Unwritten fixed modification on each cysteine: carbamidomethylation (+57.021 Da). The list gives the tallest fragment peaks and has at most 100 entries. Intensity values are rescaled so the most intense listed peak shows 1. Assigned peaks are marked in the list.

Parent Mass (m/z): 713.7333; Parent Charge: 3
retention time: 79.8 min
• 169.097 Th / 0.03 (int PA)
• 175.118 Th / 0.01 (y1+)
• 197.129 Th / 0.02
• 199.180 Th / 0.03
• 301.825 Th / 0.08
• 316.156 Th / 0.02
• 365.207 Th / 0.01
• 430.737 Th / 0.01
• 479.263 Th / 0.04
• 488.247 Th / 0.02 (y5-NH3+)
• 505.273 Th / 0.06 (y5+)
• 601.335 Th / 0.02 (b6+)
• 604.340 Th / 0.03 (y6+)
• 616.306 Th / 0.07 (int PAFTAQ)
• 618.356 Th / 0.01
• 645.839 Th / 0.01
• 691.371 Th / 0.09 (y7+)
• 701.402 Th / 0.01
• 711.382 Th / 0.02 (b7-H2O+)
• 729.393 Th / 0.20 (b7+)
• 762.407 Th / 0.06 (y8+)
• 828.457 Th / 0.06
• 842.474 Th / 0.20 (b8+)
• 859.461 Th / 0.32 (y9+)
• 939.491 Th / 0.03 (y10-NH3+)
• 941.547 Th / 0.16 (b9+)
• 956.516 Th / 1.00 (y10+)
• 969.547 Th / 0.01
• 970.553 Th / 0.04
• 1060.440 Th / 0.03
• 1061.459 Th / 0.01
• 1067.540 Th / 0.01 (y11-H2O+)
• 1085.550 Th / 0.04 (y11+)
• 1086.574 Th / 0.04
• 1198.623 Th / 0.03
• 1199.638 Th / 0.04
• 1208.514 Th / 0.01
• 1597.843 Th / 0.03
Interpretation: IPAFTAQIVIEPPASVGTTAR, probability 0.99
PTMs: none; Molecular formula: C97H159N25O29; Precursor error: +2.1 ppm; Share of listed intensity explained: 82%; Cleavages seen: 12 of 20; Protein: Uncharacterized protein (SMACR_04591, A0A8S9A4V3); Protein positions: 7-27; Species: Sordaria macrospora; Stretches of unproven order: I1-A6, G17-A20

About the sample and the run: The sample is from Sordaria macrospora. Recorded for this sample: strain: R19027 (wild type); genotype: wild type; genome: PRJNA391581; material: mycelium; time: 7 days; medium: BMM liquid medium; method: trypsin digestion, pH 8. enzyme=trypsin.